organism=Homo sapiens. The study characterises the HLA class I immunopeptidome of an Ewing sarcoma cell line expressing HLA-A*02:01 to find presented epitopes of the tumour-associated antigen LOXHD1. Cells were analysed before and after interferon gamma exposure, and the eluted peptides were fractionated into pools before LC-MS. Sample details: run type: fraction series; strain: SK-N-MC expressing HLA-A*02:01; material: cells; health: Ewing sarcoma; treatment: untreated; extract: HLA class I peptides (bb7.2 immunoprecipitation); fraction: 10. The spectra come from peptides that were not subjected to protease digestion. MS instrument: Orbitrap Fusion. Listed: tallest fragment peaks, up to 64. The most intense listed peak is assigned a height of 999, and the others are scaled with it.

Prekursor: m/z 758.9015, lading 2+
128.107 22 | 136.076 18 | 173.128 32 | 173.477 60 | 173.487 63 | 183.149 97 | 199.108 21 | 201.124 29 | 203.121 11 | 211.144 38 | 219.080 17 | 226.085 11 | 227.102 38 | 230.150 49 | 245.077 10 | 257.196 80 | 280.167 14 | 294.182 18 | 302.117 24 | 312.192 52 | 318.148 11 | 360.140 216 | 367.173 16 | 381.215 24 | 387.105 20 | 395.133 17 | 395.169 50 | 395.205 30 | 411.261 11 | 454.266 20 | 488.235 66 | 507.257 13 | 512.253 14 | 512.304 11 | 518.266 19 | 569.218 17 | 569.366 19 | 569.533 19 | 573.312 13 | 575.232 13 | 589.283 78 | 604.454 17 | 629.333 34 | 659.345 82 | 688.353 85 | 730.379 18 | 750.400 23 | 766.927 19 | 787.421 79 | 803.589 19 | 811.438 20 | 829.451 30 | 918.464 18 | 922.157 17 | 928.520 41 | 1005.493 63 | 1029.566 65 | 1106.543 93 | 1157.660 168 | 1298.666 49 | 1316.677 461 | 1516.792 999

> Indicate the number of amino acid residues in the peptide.
Peptide length = 14 residues.

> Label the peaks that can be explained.
y3 360.14, y4 488.24, y5 589.28, y6 688.35, y7 787.42, y8 918.46, y9 1005.49, y10 1106.54, y12 1316.68, b2 201.12, b4 411.26, b5 512.30, b7 730.38, b8 829.45, b9 928.52, b10 1029.57, b11 1157.66, y2-H2O 245.08, y12-H2O 1298.67, b3-H2O 280.17, b8-H2O 811.44, a2 173.13, p 1516.79, int. PL-CO 183.15, int. TP 199.11, int. PL 211.14, int. SM 219.08, int. PE 227.10, int. TK 230.15, int. TPL-H2O 294.18, int. TPL 312.19, int. SMV 318.15, int. PLTSMV 629.33

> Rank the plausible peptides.
VTPLTSMVVTKPED (very strong, 99%)